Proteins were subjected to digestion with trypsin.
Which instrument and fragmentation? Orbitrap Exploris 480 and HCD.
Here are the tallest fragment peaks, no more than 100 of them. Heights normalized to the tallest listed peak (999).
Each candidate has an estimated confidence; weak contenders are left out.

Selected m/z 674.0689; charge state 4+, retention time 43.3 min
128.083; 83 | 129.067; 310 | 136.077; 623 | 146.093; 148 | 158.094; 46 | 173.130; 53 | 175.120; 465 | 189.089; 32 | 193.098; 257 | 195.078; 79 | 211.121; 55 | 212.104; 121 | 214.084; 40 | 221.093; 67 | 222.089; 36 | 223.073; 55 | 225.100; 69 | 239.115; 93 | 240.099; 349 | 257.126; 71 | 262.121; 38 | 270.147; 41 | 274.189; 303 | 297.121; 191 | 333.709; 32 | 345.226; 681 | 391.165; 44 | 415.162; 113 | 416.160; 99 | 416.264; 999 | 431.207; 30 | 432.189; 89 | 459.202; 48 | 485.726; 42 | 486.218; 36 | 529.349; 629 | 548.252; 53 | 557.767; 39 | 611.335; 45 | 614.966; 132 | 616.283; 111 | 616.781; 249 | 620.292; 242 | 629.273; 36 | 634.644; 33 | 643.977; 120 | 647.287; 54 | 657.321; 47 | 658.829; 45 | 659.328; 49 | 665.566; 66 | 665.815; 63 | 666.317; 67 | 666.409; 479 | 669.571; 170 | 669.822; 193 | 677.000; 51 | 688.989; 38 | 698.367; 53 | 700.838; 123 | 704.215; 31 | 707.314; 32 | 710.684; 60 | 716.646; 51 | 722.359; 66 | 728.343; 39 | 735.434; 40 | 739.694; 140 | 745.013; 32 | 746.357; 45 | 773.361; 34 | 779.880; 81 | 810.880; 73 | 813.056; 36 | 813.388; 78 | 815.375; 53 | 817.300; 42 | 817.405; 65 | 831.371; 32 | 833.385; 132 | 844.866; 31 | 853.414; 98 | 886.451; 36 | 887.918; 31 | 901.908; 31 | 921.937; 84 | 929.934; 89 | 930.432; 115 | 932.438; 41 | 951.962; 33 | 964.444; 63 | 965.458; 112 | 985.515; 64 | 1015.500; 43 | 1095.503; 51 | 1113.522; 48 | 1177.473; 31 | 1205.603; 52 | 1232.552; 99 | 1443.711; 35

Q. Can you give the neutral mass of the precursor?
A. Multiplying (m/z − 1.00728) by 4 gives a neutral mass of 2692.246 Da.

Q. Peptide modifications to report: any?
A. Yes, the peptide bears trioxidation on C17.

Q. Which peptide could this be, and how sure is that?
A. QQGYSTVSHFNIVHYDC(+47.98)HLAAVR
Match confidence: 90%

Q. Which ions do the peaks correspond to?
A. 136.077 = imm(Y), 158.094 = y1-NH3, 175.120 = y1, 189.089 = int. ST, 193.098 = int. GY-CO, 221.093 = int. GY, 225.100 = int. SH, 239.115 = b2-H2O, 240.099 = b2-NH3, 257.126 = b2, 262.121 = int. FN, 274.189 = y2, 297.121 = b3-NH3, 333.709 = y6++, 345.226 = y3, 416.160 = int. HYD, 416.264 = y4, 459.202 = b4-H2O, 485.726 = b9-H2O++, 486.218 = b9-NH3++, 529.349 = y5, 548.252 = y9++, 614.966 = y15+++, 616.283 = b11-H2O++, 616.781 = y10++, 643.977 = y16+++, 647.287 = b6-H2O, 666.317 = y11++, 666.409 = y6, 669.571 = precursor-H2O++++, 669.822 = precursor-NH3++++, 677.000 = y17+++, 710.684 = y18+++, 722.359 = b13-H2O++, 739.694 = y19+++, 746.357 = b7-H2O, 779.880 = y13++, 813.056 = y21+++, 813.388 = y21+++ 13C, 817.405 = y7, 833.385 = b8-H2O, 853.414 = y14++, 921.937 = y15++, 929.934 = b16-H2O++, 930.432 = b16-NH3++, 932.438 = y8, 965.458 = y16++, 1095.503 = y9, 1232.552 = y10, 1443.711 = b13-H2O

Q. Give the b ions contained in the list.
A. b2.